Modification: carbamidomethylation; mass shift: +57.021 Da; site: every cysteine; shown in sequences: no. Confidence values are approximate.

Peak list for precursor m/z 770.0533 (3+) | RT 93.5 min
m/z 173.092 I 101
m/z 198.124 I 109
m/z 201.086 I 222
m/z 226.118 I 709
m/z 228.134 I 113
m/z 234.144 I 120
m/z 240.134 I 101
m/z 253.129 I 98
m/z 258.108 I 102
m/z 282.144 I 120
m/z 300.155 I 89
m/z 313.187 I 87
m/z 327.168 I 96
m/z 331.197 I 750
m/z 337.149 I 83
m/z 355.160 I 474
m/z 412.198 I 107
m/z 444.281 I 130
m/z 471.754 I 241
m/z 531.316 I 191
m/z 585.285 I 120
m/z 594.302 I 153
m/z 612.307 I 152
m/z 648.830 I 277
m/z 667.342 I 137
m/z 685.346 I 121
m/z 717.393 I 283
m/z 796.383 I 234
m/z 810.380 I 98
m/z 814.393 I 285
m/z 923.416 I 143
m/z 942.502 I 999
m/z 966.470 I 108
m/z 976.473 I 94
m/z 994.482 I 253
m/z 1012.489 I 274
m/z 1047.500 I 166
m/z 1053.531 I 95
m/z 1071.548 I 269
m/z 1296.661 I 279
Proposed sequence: EAVQKEEPTPQEPQWSLPSK (confident, 99%)
Modifications: none | Calculated mass: 2307.1383 Da | Bonds covered: 12 of 19 | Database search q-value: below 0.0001 | Observed mass: 2307.138 Da | Stretches of unproven order: E1-A2, Q4-E6, P8-T9, P10-Q11, P13-Q14, S19-K20
What each peak is:
173.09 a2
198.12 int PQ-CO
201.09 b2
226.12 int PQ
228.13 int VQ
234.14 y2
258.11 int QE
282.14 b3-H2O
300.16 b3
313.19 y3-H2O
327.17 int TPQ
331.20 y3
337.15 int PQE-H2O
355.16 int PQE
412.20 int PQW
444.28 y4
471.75 y8++
531.32 y5
648.83 y11++
667.34 b6-H2O
685.35 b6
717.39 y6
796.38 b14++
814.39 b7
942.50 y8
994.48 b9-H2O
1012.49 b9
1053.53 y9-H2O
1071.55 y9
1296.66 y11

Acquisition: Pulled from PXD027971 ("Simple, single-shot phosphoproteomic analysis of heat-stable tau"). The study's record names Macaca mulatta and Rattus norvegicus. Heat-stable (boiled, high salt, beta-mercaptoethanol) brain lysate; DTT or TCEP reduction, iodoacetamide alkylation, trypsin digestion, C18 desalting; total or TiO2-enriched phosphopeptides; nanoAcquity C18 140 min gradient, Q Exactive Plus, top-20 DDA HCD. Recorded for this sample: material: dorsolateral prefrontal cortex; time: 19.5 years of age; age group: aged, low tau phosphorylation; extract: heat-stable fraction, total lysate (unenriched). Peptides were generated by digestion with trypsin.